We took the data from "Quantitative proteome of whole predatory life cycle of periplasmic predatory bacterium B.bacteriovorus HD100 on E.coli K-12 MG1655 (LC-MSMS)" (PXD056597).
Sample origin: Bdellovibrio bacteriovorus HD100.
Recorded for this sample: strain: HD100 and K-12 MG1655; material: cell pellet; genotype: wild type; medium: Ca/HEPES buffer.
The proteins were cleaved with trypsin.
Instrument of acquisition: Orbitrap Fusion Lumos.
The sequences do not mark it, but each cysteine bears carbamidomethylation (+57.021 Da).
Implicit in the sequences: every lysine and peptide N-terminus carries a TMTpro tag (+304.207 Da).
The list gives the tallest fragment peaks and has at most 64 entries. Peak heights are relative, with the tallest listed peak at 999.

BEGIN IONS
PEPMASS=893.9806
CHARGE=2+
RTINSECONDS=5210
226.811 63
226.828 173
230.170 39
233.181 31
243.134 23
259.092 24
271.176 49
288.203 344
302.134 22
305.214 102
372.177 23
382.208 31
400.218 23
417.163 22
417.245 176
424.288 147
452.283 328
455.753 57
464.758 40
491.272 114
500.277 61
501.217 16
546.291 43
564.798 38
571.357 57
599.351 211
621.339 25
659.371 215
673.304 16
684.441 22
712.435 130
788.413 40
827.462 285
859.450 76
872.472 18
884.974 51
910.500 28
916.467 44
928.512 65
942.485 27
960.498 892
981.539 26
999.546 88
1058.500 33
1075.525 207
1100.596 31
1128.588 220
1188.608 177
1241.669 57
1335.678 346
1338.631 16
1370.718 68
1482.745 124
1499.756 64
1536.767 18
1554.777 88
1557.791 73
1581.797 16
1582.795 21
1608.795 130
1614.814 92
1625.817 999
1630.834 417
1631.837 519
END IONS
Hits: {"FFIDTAEIEEIR": "high, 99%"}
PTMs: only the fixed ones
Explained intensity: 59%
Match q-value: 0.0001
Source protein: Probable transaldolase (tal, Q6MRM6)
Taxon: Bdellovibrio bacteriovorus
Neutral mass: 1785.947 Da
Order not fixed by the main ion series: I11-R12
Peaks accounted for: 288.203 = y2, 417.245 = y3, 546.291 = y4, 659.371 = y5, 788.413 = y6, 859.450 = y7, 960.498 = y8, 1075.525 = y9, 1188.608 = y10, 1335.678 = y11, 452.283 = b1, 599.351 = b2, 712.435 = b3, 827.462 = b4, 928.512 = b5, 999.546 = b6, 1128.588 = b7, 1241.669 = b8, 1370.718 = b9, 1499.756 = b10, 271.176 = y2-NH3, 400.218 = y3-NH3, 942.485 = y8-H2O, 1058.500 = y9-NH3, 910.500 = b5-H2O, 981.539 = b6-H2O, 424.288 = a1, 571.357 = a2, 684.441 = a3, 1100.596 = a7, 884.974 = p-H2O++, 243.134 = internal-EI, 259.092 = internal-EE, 302.134 = internal-TAE, 372.177 = internal-EIE, 417.163 = internal-DTAE, 501.217 = internal-EIEE, 305.214 = intact tag